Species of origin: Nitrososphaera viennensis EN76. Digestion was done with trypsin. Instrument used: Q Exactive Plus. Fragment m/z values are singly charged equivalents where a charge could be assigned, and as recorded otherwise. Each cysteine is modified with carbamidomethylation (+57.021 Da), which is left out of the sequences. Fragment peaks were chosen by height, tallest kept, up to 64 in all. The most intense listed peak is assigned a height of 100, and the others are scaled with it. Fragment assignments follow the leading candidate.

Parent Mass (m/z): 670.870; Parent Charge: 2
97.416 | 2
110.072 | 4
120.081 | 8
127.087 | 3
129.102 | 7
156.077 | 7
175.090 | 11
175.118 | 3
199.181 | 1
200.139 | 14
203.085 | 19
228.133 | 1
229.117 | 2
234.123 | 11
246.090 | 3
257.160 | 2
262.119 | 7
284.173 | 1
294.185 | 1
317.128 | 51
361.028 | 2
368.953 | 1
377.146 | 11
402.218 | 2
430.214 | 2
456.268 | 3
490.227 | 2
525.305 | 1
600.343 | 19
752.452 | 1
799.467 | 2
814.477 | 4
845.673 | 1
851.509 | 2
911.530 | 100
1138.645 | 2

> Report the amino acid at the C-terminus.
The residue is arginine (R).

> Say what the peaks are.
911.530  y8
317.128  b3
600.343  y5
203.085  b2
200.139  int NL-CO
175.090  a2
814.477  y7
246.090  int MN
175.118  y1
456.268  y8++
430.214  b4
1138.645  y10
402.218  a4
228.133  int NL

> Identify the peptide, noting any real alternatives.
AMNLPTLPQSIR, probability 0.99